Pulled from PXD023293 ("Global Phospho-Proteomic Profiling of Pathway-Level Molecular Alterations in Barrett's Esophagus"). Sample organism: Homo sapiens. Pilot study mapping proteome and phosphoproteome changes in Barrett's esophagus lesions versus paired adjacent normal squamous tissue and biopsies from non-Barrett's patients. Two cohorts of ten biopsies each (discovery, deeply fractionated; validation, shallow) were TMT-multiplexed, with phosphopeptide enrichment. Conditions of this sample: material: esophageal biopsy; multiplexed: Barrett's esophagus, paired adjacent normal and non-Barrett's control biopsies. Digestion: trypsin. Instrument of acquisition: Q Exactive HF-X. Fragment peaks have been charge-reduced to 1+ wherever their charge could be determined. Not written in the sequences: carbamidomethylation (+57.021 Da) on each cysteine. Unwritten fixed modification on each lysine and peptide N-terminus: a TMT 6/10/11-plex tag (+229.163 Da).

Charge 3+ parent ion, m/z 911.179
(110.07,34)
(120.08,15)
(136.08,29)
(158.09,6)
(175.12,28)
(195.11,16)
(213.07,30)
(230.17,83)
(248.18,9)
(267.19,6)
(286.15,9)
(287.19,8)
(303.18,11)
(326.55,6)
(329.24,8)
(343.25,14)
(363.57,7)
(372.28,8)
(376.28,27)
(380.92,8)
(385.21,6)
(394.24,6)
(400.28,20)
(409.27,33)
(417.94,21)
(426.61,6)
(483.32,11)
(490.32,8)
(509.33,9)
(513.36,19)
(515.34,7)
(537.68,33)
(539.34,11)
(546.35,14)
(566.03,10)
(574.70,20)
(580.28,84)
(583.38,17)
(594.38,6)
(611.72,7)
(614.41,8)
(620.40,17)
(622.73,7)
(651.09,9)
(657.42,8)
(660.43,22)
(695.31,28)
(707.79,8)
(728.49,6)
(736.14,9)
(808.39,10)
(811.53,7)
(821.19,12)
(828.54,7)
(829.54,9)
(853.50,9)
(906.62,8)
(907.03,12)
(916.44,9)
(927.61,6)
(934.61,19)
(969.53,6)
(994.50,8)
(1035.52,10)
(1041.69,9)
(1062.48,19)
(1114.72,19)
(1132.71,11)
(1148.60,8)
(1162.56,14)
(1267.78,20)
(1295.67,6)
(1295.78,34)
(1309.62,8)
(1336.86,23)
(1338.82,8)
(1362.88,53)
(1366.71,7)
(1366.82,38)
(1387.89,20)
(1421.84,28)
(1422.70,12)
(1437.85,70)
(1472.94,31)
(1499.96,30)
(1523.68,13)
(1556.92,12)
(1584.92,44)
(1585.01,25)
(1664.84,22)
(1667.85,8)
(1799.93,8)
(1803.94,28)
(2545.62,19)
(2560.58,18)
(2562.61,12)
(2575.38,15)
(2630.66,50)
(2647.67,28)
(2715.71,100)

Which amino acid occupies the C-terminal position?
Arginine, symbol R.

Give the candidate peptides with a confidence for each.
LFSKPTYAAFINLLNNYQR
Chance of being right: 99%

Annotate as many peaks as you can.
immonium F (120.08); immonium Y (136.08); y1-NH3 (158.09); y1 (175.12); intact tag (230.17); y2-NH3 (286.15); y2 (303.18); b1 (343.25); b2 (490.32); y4 (580.28); a4 (906.62); b4 (934.61); b6 (1132.71); a7 (1267.78); b7 (1295.78); a8 (1338.82); b8 (1366.82); b9 (1437.85); a10 (1556.92); b10 (1584.92)

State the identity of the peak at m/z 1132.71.
m/z 1132.71 is identified as b6, representing the first 6 residues (LFSKPT), charge 1+.

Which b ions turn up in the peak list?
b1, b2, b4, b6, b7, b8, b9 and b10.

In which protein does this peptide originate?
Uridylate-specific endoribonuclease (ENDOU, P21128), residues 193 to 211.

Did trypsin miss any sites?
No site was missed.